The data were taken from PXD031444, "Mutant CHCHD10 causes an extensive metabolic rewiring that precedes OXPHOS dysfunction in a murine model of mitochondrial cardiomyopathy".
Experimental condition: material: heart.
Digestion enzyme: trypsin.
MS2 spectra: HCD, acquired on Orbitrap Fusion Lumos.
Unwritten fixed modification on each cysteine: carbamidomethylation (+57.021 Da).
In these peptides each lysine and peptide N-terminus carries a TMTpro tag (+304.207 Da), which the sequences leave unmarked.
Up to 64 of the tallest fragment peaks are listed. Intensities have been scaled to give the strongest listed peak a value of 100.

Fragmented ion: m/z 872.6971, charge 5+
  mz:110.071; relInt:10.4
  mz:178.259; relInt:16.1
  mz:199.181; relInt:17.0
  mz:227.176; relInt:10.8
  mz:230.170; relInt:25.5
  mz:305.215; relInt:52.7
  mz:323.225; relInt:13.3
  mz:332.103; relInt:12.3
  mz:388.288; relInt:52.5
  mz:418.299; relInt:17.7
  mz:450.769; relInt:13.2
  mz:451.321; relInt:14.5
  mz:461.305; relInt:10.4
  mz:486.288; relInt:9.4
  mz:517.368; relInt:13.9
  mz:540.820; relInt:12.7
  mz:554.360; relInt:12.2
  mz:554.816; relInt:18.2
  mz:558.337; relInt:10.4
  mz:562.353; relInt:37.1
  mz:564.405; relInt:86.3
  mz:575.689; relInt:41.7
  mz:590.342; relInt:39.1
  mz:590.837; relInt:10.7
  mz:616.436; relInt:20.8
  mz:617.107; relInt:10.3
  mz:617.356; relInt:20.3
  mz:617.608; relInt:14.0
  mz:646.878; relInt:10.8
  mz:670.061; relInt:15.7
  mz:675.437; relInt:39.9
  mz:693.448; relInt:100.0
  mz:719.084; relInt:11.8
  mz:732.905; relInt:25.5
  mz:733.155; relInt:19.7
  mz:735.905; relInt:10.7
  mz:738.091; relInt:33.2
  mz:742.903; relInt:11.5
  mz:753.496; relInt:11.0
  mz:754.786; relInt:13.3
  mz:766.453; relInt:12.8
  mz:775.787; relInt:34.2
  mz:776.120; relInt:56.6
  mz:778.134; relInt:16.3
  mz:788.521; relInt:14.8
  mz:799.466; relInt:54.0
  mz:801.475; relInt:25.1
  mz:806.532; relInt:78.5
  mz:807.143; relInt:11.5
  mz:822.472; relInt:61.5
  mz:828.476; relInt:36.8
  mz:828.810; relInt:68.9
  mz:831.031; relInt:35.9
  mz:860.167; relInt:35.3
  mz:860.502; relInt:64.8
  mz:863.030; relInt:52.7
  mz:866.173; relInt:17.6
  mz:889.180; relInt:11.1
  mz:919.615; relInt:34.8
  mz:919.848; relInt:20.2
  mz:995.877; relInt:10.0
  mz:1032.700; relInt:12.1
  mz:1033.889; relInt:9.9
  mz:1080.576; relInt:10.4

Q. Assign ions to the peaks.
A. 693.448 [y3] | 564.405 [y2] | 806.532 [y4] | 828.810 [b18(3+) 13C] | 776.120 [b16(3+) 13C] | 799.466 [b17(3+)] | 305.215 [whole tag] | 863.030 [b10(2+)] | 575.689 [b10(3+)] | 675.437 [y3-18] | 562.353 [internal EK] | 828.476 [b18(3+)] | 919.615 [y5] | 775.787 [b16(3+)] | 738.091 [b15(3+)] | 616.436 [b3] | 554.816 [b7(2+)] | 418.299 [b1] | 866.173 [b19(3+)] | 199.181 [internal LL-28] | 670.061 [b13(3+)] | 788.521 [y4-18] | 517.368 [b2] | 450.769 [b5(2+)] | 332.103 [internal CNG] | 1032.700 [y6] | 719.084 [b14(3+)] | 753.496 [b4] | 227.176 [internal LL] | 646.878 [b9(2+)] | 110.071 [imm(H)] | 486.288 [b6(2+)]

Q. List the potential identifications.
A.
- IVVHM[+15.9949]AHALKPGEFGLASICNGGGGASALLIEKL | 0.99